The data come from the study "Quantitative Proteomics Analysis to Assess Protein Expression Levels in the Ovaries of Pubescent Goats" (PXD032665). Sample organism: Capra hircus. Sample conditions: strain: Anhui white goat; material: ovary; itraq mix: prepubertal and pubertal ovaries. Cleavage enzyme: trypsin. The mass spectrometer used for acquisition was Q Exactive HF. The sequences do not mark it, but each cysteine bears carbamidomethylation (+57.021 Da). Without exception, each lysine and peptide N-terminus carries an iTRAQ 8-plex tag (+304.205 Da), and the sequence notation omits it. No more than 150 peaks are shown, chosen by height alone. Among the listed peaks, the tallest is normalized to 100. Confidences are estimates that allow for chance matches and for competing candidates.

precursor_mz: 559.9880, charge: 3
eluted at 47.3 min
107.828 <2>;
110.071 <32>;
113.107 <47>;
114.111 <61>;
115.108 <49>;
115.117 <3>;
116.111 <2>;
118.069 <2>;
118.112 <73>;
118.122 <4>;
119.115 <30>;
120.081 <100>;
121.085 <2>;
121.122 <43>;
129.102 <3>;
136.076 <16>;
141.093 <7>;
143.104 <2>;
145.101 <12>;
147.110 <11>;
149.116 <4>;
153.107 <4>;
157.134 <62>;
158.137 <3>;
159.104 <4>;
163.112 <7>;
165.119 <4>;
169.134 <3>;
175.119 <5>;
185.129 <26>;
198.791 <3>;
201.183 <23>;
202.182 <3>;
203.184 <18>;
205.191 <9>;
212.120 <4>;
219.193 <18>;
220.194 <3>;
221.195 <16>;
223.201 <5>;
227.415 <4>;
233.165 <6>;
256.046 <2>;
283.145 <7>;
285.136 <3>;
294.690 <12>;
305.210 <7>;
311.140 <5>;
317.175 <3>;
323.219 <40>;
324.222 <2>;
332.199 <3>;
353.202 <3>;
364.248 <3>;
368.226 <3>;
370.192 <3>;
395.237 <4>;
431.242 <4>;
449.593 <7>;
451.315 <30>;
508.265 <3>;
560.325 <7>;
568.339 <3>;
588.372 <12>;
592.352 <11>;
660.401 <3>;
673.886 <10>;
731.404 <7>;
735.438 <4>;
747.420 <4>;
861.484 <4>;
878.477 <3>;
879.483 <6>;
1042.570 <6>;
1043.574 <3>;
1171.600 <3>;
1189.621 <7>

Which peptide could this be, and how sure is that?
ALFYGSFHK 98%

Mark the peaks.
ion	m/z
y1	451.315
y2	588.372
y2^2	294.690
y3	735.438
y3^2	368.226
y5	879.483
y6	1042.570
y7	1189.621
y5-H2O	861.484
y5-H2O^2	431.242
y7-H2O	1171.600
imm H	110.071
imm Y	136.076
tag ion	305.210
reporter ion	113.107
reporter ion	114.111
reporter ion	115.108
reporter ion	115.117
reporter ion	116.111
reporter ion	118.112
reporter ion	118.122
reporter ion	119.115
reporter ion	121.122
y6 M+1	1043.574